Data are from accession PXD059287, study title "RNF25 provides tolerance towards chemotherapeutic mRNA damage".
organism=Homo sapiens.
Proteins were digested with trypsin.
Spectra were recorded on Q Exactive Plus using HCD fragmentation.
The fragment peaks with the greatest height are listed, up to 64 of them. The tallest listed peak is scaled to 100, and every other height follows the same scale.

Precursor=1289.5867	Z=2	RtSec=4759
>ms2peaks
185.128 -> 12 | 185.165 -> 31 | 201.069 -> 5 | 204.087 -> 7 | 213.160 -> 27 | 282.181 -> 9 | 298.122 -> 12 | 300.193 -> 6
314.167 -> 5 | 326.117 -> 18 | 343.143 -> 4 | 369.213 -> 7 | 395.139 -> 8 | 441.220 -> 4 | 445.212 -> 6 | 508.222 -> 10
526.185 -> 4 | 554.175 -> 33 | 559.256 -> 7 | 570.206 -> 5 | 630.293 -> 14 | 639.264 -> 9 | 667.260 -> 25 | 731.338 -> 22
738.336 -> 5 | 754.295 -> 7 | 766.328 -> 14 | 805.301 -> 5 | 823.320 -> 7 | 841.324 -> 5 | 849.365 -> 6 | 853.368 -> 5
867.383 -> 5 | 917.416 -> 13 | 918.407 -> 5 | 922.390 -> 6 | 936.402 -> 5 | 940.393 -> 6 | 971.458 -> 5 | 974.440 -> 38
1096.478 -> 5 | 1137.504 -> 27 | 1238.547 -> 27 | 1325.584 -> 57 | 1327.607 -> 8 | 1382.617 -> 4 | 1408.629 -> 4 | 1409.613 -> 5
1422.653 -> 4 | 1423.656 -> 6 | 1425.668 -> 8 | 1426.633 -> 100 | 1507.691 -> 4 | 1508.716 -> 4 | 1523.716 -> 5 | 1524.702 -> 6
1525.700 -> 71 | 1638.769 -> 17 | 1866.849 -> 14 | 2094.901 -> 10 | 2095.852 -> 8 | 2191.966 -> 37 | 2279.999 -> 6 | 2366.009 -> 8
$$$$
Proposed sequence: LVSSPC[+125.0477]C[+125.0477]IVTSTYGWTANMER[+10.0083]
Confidence in the match: good, 90%
Peak assignments: y12 1426.633 | y13 1525.700 | y11 1325.584 | y8 974.440 | y17 2191.966 | PC[+125.0477]C[+125.0477] internal 554.175 | a2 185.165 | b2 213.160 | y10 1238.547 | y9 1137.504 | PC[+125.0477]C[+125.0477]I internal 667.260 | y6 731.338 | PC[+125.0477] internal 326.117 | y14 1638.769 | PC[+125.0477]C[+125.0477]IV internal 766.328 | y5 630.293 | y15 1866.849 | y7 917.416 | y1 185.128 | PC[+125.0477]-28 internal 298.122 | TYGW internal 508.222 | y16 2094.901 | b3-18 282.181 | y19 2366.009 | b4-18 369.213 | y4 559.256 | b3 300.193 | b7 940.393 | b12-18 1423.656 | y3 445.212 | b7-18 922.390 | y2 314.167 | C[+125.0477]C[+125.0477]I internal 570.206 | y12-17 1409.613 | y17^2 1096.478 | y12-18 1408.629 | C[+125.0477]IV internal 441.220 | y13-18 1507.691